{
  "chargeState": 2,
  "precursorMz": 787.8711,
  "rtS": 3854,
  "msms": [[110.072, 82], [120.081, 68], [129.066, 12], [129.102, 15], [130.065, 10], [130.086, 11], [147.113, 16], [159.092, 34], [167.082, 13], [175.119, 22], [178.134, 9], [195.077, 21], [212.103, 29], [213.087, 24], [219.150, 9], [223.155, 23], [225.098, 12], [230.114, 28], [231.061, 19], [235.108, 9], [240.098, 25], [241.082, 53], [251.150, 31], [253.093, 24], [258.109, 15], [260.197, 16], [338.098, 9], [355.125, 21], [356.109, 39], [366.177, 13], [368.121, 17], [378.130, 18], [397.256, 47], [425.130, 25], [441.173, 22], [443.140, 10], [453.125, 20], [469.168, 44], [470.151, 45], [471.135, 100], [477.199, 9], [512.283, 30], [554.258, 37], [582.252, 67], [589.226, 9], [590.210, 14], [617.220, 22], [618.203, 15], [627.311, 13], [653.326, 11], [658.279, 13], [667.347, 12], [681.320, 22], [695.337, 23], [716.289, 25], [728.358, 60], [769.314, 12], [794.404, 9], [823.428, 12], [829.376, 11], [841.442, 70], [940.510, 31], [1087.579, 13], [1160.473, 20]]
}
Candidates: {"QEDDFVITDDHIK": "very high"}
Molecular formula: C68H103N17O26
Theoretical neutral mass: 1573.7260 Da
Precursor error: +1.0 ppm
Share of listed intensity explained: 69%
Bonds covered: 10 of 12
Protein: Aconitate hydratase A (acnA, P63433)
Location: 53-65
Organism: Staphylococcus aureus
Observed mass: 1573.728 Da
Interpreted peaks: 471.135 b4-NH3; 110.072 immonium H; 841.442 y7; 120.081 immonium F; 728.358 y6; 241.082 b2-NH3; 397.256 y3; 470.151 b4-H2O; 469.168 internal TDDH; 356.109 b3-NH3; 940.510 y8; 251.150 internal HI; 512.283 y4; 230.114 a2; 716.289 b6-H2O; 240.098 b2-H2O; 253.093 internal DH; 223.155 internal HI-CO; 617.220 b5-H2O; 355.125 b3-H2O; 1160.473 b10-H2O; 231.061 internal DD; 378.130 internal DDF; 368.121 internal DDH; 147.113 y1; 260.197 y2; 258.109 b2; 618.203 b5-NH3; 129.102 y1-H2O; 627.311 y5; 658.279 b11++; 1087.579 y9; 366.177 internal DHI; 225.098 internal DH-CO; 823.428 y7-H2O; 130.086 y1-NH3; 829.376 b7-H2O; 477.199 internal DDFV

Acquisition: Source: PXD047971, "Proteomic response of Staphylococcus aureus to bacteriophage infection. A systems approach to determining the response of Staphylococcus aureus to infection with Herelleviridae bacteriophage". Material from Staphylococcus aureus was analysed. Conditions of this sample: strain: SA191REV (sequence type 239); material: cells; medium: LB. The enzyme used for digestion was trypsin. Data were collected on Q Exactive HF.